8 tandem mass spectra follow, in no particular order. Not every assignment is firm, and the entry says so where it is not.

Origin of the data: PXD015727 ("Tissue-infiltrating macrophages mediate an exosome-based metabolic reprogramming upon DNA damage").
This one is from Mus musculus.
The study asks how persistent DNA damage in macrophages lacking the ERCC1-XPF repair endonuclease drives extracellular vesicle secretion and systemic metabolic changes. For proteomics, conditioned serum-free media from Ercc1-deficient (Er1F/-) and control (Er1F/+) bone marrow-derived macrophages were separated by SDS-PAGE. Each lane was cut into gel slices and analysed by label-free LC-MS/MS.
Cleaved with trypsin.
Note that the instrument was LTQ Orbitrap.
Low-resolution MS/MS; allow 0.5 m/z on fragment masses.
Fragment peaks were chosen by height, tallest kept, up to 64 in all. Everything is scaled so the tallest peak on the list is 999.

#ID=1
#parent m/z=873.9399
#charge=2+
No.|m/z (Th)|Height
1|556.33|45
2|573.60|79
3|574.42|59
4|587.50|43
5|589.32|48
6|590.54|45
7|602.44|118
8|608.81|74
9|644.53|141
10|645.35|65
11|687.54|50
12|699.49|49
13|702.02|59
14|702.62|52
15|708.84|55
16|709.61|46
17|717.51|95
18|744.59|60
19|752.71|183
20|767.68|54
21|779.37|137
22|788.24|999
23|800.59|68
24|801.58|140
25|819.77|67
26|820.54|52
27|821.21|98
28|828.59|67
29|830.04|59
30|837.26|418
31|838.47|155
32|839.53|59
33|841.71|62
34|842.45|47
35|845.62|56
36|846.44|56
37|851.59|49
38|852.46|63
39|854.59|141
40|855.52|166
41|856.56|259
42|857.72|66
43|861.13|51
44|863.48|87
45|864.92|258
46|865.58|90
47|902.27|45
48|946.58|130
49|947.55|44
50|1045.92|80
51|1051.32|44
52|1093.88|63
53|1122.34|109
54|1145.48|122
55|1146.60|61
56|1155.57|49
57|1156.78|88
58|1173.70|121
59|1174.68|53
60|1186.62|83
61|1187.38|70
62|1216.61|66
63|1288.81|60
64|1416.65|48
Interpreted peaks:
m/z 602.44: y6
m/z 717.51: y7
m/z 845.62: y8
m/z 946.58: y9
m/z 1173.70: y11
m/z 587.50: y11^2
m/z 1288.81: y12
m/z 752.71: y14^2
m/z 788.24: y15^2
m/z 801.58: b7
m/z 1145.48: b10
m/z 1216.61: b11
m/z 644.53: b12^2
m/z 1416.65: b13
m/z 699.49: y7-H2O
m/z 828.59: y8-NH3
m/z 1156.78: y11-NH3
m/z 556.33: b5-H2O
m/z 864.92: parent-H2O^2
m/z 947.55: y9 iso1
m/z 1146.60: b10 iso1
m/z 1174.68: y11 iso1
Candidate: (+57.02)-DATNDQVTKDAAEAIK - fairly high / D(+57.02)ATNDQVTKDAAEAIK - very low
Too few site-determining ions to place the modification firmly.

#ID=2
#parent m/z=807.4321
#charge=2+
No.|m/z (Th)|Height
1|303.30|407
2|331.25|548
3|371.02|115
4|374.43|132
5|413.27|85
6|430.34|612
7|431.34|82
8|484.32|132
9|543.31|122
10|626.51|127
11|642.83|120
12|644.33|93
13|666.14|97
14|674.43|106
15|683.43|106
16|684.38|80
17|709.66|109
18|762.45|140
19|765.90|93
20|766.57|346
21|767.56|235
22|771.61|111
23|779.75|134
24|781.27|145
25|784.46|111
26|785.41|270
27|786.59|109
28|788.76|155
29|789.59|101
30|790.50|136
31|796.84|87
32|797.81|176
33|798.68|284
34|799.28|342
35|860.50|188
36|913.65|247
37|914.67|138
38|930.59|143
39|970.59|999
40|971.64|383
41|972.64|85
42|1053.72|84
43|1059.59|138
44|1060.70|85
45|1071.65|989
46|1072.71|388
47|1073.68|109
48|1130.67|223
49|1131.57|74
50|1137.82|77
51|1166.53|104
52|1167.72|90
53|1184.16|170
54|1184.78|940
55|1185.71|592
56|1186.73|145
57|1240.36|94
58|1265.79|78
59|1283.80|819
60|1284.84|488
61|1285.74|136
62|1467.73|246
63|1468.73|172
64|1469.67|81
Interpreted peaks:
m/z 374.43: y3
m/z 766.57: y7
m/z 913.65: y8
m/z 970.59: y9
m/z 1071.65: y10
m/z 1184.78: y11
m/z 1283.80: y12
m/z 331.25: b2
m/z 430.34: b3
m/z 543.31: b4
m/z 644.33: b5
m/z 1467.73: b13
m/z 1265.79: y12-H2O
m/z 626.51: b5-H2O
m/z 683.43: b6-H2O
m/z 303.30: a2
m/z 798.68: parent-H2O^2
m/z 431.34: b3 iso1
m/z 914.67: y8 iso1
m/z 971.64: y9 iso1
m/z 1072.71: y10 iso1
m/z 1185.71: y11 iso1
m/z 1284.84: y12 iso1
m/z 1468.73: b13 iso1
Candidate: (+57.02)-C(+57.02)LVLTGFGGYDKVK - medium

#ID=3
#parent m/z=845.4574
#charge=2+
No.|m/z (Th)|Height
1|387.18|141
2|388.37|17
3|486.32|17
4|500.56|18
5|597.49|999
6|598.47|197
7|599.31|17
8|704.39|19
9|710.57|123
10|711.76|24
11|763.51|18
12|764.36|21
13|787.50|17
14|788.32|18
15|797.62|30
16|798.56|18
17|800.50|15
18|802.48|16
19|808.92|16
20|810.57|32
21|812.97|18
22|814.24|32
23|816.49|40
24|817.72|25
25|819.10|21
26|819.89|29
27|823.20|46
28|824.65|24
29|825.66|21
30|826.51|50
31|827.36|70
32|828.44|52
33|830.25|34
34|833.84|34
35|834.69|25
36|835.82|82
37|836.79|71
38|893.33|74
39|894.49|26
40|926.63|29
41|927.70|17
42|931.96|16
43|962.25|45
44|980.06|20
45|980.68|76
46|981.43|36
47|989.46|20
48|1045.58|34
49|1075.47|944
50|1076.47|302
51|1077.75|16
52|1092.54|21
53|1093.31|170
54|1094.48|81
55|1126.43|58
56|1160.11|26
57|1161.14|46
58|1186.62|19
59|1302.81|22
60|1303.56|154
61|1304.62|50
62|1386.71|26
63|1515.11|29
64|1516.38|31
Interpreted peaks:
m/z 387.18: y3
m/z 597.49: y5
m/z 710.57: y6
m/z 797.62: y7
m/z 926.63: y8
m/z 1386.71: y12
m/z 764.36: b6
m/z 893.33: b7
m/z 1093.31: b9
m/z 1303.56: b11
m/z 1075.47: b9-H2O
m/z 388.37: y3 iso1
m/z 598.47: y5 iso1
m/z 711.76: y6 iso1
m/z 798.56: y7 iso1
m/z 894.49: b7 iso1
m/z 927.70: y8 iso1
m/z 1076.47: b9-H2O iso1
m/z 1094.48: b9 iso1
m/z 1304.62: b11 iso1
Candidate: (+57.02)-FVSILM(+15.99)ESIPLPDR - medium

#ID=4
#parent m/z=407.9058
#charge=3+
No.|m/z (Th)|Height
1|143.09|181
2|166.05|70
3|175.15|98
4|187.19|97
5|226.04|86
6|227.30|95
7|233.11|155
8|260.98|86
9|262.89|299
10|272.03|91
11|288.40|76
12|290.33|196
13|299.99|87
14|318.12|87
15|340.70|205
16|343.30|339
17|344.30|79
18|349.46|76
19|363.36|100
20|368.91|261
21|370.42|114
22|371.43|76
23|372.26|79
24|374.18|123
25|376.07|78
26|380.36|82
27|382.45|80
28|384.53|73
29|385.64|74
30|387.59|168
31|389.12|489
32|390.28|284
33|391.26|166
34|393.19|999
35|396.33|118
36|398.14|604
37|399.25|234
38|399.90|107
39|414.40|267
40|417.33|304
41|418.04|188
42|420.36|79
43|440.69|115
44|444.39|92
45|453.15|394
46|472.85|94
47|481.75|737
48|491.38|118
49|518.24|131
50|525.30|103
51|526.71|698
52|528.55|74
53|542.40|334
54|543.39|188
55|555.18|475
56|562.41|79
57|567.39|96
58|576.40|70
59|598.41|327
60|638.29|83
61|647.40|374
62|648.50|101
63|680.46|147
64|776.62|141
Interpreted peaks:
m/z 175.15: y1
m/z 343.30: y3
m/z 414.40: y4
m/z 542.40: y5
m/z 272.03: y5^2
m/z 368.91: y6^2
m/z 417.33: y7^2
m/z 481.75: y8^2
m/z 555.18: y9^2
m/z 389.12: b3
m/z 680.46: b5
m/z 340.70: b5^2
m/z 440.69: b7^2
m/z 372.26: b3-NH3
Candidate: LFKPH(+57.02)QAPAR - medium / (+57.02)-LFKPHQAPAR - very low
Too few site-determining ions to place the modification firmly.

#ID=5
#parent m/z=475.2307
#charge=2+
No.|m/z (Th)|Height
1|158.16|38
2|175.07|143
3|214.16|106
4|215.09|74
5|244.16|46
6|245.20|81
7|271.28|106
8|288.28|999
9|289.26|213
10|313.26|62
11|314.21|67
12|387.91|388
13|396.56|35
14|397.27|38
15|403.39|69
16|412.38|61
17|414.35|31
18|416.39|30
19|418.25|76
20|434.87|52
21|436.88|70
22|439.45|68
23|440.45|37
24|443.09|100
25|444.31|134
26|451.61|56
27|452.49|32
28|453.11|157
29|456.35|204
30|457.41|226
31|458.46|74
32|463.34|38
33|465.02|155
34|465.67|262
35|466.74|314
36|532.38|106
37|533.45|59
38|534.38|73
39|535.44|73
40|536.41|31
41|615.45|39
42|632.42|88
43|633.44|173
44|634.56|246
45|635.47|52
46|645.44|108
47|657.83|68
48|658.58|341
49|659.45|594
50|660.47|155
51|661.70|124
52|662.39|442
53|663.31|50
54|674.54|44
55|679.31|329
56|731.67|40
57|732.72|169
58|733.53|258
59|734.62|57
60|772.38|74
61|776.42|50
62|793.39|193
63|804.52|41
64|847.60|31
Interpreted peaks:
m/z 175.07: y1
m/z 288.28: y2
m/z 403.39: y3
m/z 532.38: y4
m/z 679.31: y5
m/z 793.39: y6
m/z 271.28: b2
m/z 418.25: b3
m/z 662.39: b5
m/z 158.16: y1-NH3
m/z 776.42: y6-NH3
m/z 663.31: b5 iso1
Candidate: (+57.02)-VNM(+15.99)EDLR - fairly high

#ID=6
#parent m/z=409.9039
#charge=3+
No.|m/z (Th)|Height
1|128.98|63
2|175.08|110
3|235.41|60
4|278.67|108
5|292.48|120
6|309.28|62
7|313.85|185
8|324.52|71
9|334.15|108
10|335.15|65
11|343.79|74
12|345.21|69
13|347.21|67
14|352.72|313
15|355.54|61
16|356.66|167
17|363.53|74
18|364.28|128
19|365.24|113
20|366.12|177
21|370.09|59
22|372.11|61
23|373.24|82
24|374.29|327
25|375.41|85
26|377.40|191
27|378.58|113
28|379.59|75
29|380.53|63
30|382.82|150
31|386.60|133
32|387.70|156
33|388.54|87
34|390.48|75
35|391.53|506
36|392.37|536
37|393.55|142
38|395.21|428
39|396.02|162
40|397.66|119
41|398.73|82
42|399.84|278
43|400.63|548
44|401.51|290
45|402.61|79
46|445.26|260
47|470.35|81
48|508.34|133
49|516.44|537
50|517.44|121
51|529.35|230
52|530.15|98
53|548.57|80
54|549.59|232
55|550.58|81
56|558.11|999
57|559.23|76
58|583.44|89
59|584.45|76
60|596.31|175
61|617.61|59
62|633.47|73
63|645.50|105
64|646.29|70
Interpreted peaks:
m/z 175.08: y1
m/z 374.29: y3
m/z 445.26: y4
m/z 516.44: y5
m/z 529.35: y9^2
m/z 558.11: y10^2
m/z 392.37: b7^2
m/z 375.41: y3 iso1
m/z 517.44: y5 iso1
Candidate: LGKE(+57.02)VQAAQAR - low / (+57.02)-LGKEVQAAQAR - very low
Too few site-determining ions to place the modification firmly.

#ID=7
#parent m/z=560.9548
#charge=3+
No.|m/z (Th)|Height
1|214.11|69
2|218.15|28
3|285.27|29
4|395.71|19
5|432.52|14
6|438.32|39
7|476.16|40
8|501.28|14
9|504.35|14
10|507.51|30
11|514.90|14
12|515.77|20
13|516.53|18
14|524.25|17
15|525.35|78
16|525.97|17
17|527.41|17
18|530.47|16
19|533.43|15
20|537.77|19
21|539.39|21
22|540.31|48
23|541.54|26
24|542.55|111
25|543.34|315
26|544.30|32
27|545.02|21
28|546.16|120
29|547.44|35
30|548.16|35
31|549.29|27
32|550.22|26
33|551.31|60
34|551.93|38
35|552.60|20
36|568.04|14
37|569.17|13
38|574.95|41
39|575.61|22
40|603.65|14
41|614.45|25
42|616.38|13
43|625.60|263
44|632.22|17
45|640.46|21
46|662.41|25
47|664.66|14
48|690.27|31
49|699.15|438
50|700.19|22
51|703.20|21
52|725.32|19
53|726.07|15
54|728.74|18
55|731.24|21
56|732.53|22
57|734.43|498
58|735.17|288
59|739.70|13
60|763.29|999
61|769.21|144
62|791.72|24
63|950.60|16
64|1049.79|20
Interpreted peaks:
m/z 218.15: y2
m/z 476.16: y4
m/z 547.44: y5
m/z 662.41: y6
m/z 525.35: y9^2
m/z 574.95: y10^2
m/z 625.60: y11^2
m/z 699.15: y12^2
m/z 734.43: y13^2
m/z 763.29: y14^2
m/z 214.11: b2
m/z 285.27: b3
m/z 731.24: b7
m/z 732.53: b13^2
Candidate: (+57.02)-VGAFTVVC(+57.02)KDAEEAK - medium

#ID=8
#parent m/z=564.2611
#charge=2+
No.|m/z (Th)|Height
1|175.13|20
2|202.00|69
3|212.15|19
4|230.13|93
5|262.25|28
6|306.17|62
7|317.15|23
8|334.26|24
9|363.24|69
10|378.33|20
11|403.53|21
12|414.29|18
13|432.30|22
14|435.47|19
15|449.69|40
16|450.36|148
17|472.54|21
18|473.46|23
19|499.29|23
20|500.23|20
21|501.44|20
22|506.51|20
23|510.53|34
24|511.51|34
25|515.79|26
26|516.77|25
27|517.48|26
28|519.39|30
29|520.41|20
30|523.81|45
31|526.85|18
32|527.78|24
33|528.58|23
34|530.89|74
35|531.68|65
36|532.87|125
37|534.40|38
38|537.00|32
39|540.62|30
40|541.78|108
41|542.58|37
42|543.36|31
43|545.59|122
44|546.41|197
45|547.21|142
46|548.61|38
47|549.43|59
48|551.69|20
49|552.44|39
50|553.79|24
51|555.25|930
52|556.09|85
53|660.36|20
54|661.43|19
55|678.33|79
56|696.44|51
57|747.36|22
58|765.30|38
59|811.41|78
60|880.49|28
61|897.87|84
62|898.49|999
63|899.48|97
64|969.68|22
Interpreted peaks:
m/z 175.13: y1
m/z 262.25: y2
m/z 363.24: y3
m/z 450.36: y4
m/z 549.43: y5
m/z 696.44: y6
m/z 811.41: y7
m/z 898.49: y8
m/z 230.13: b2
m/z 317.15: b3
m/z 765.30: b7
m/z 880.49: y8-H2O
m/z 212.15: b2-H2O
m/z 414.29: b4-H2O
m/z 660.36: b6-H2O
m/z 747.36: b7-H2O
m/z 555.25: parent-H2O^2
m/z 899.48: y8 iso1
Candidate: (+57.02)-TASDM(+15.99)VSTSR - medium